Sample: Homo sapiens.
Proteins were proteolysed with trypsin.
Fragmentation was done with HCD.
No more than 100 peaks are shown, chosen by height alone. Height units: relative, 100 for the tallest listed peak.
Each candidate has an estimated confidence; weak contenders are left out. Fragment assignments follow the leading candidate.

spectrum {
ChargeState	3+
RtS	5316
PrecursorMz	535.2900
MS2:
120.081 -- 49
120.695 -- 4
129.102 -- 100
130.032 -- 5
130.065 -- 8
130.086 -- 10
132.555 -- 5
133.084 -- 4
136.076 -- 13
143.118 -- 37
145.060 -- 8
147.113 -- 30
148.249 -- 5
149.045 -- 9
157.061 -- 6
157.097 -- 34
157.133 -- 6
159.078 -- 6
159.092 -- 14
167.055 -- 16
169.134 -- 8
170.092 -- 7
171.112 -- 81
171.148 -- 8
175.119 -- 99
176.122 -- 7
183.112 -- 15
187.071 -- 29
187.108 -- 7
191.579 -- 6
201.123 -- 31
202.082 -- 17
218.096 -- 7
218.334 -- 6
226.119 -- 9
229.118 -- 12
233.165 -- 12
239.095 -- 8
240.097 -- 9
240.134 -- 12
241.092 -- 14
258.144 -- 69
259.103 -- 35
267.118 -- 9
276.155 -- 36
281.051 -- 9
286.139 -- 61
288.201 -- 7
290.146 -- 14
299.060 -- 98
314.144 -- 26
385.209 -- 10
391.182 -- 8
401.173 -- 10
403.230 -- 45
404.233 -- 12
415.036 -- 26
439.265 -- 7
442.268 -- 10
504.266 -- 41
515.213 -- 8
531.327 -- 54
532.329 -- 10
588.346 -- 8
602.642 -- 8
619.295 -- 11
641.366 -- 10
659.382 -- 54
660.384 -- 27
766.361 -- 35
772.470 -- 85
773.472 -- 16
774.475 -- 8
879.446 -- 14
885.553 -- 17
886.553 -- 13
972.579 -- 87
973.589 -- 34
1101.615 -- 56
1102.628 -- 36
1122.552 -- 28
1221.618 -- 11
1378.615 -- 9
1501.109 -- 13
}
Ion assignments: 143.12 (a2), 145.06 (int(GS)), 171.11 (b2), 175.12 (y1), 176.12 (y1 isotope), 183.11 (int(SL-H2O)), 201.12 (int(SL)), 202.08 (int(SN)), 229.12 (int(LD)), 240.13 (b3-H2O), 241.09 (int(GSN-H2O)), 258.14 (b3), 259.10 (int(GSN)), 290.15 (y2), 403.23 (y3), 404.23 (y3 isotope), 442.27 (int(SLLQ)), 531.33 (y4), 532.33 (y4 isotope), 641.37 (y5-H2O), 659.38 (y5), 660.38 (y5 isotope), 772.47 (y6), 773.47 (y6 isotope), 774.48 (y6 2nd isotope), 885.55 (y7), 886.55 (y7 isotope), 972.58 (y8), 973.59 (y8 isotope), 1101.62 (y9), 1102.63 (y9 isotope)
Suggested sequence: IGSNMESLLQKLDR
Confidence: near certain, 99%
Other possibilities: nothing close
Elemental formula: C67H118N20O23S
Calculated mass: 1602.8399 Da
Bonds covered: 11 of 13
Protein: Protein TASOR (TASOR, Q9UK61)
Residues whose order the peaks leave open: I1-G2, N4-M5